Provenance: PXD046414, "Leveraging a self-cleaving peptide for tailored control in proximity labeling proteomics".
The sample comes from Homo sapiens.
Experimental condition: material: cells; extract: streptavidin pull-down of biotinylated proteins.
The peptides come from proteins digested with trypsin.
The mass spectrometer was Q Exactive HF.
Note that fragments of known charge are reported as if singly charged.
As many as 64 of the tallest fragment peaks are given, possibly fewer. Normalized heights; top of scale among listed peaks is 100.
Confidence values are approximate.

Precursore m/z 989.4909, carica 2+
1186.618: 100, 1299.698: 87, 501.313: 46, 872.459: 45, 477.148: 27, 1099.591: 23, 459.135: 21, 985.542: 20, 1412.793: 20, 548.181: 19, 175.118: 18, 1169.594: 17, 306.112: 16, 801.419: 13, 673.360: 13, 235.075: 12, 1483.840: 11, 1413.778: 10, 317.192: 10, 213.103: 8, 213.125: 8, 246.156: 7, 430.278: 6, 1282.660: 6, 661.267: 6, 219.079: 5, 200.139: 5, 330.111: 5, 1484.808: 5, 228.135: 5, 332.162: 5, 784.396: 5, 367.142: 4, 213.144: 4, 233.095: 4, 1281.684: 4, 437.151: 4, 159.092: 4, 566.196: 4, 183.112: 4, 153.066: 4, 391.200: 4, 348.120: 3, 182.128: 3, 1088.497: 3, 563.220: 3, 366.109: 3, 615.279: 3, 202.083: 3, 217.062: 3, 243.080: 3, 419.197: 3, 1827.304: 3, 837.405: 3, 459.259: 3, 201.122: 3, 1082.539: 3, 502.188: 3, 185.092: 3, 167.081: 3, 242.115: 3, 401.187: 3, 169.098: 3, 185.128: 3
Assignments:
y(1)	175.118
int(LS-18)	183.112
int(AL)	185.128
int(NL-28)	200.139
int(LS)	201.122
int(SN)	202.083
int(SM(ox)-18)	217.062
int(MS)	219.079
int(NL)	228.135
a(2)	233.095
int(SM(ox))	235.075
b(2)-18	243.080
y(2)	246.156
int(SM(ox)A)	306.112
y(3)	317.192
b(3)-18	330.111
int(M(ox)AL)	332.162
b(3)	348.120
int(SM(ox)AL)	419.197
y(4)	430.278
int(MSM(ox)A)	437.151
b(4)-18	477.148
y(5)	501.313
b(5)-18	548.181
b(5)	566.196
b(6)-64	615.279
b(6)-18	661.267
y(7)	673.360
y(8)-17	784.396
y(8)	801.419
y(9)	872.459
y(10)	985.542
b(10)-18	1088.497
y(11)	1099.591
y(12)-17	1169.594
y(12)	1186.618
y(13)-18	1281.684
y(13)-17	1282.660
y(13)	1299.698
y(14)	1412.793
y(15)	1483.840
Putative peptide: EMSM(ox)ALLSNLAQGDALAAR, 99%
Cleavages seen: 15 of 18; Taxon: Homo sapiens; Observed mass: 1976.967 Da